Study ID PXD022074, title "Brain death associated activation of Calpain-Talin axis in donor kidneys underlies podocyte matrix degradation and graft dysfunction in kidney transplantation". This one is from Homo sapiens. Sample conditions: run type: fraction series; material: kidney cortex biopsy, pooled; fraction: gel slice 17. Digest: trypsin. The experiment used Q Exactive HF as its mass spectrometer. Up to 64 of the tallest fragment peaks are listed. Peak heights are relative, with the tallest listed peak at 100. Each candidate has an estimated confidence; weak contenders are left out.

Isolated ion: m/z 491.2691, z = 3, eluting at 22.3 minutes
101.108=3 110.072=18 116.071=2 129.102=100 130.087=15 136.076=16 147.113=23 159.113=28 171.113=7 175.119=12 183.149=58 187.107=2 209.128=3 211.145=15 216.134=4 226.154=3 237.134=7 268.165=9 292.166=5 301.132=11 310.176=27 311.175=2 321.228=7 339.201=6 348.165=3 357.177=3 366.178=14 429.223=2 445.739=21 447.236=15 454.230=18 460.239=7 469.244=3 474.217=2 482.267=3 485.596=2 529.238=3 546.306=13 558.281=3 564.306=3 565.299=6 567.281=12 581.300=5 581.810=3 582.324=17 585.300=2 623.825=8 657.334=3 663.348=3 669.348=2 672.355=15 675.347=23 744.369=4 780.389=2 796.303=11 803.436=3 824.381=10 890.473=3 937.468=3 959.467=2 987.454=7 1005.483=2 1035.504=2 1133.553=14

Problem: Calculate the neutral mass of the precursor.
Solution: 1470.785 Da, the result of (m/z minus 1.00728) times 3.

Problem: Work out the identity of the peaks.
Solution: a1 = 101.108 | Imm-H = 110.072 | y1-H2O = 129.102 | y1-NH3 = 130.087 | Imm-Y = 136.076 | y1 = 147.113 | internal-IG = 171.113 | internal-PI-CO = 183.149 | b2-NH3 = 209.128 | internal-PI = 211.145 | internal-SK = 216.134 | b2 = 226.154 | internal-VH = 237.134 | internal-PIG = 268.165 | y2-H2O = 292.166 | internal-HY = 301.132 | y2 = 310.176 | b3-H2O = 321.228 | internal-PIGA = 339.201 | internal-EVH-H2O = 348.165 | internal-IGAD = 357.177 | internal-EVH = 366.178 | y3-H2O = 429.223 | y7^2 = 445.739 | y3 = 447.236 | internal-PIGAD = 454.230 | precursor-NH3^3 = 485.596 | internal-EVHY = 529.238 | y4 = 546.306 | y10-H2O^2 = 558.281 | b6-H2O = 564.306 | b6-NH3 = 565.299 | y10^2 = 567.281 | b11^2 = 581.810 | b6 = 582.324 | y11^2 = 623.825 | y5-H2O = 657.334 | b12^2 = 663.348 | b7 = 669.348 | y12^2 = 672.355 | y5 = 675.347 | y6 = 803.436 | y7 = 890.473 | y8 = 1005.483 | y10 = 1133.553

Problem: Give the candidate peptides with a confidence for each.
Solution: KPIGADSKEVHYK
Reliability: near certain
Other contenders: n/a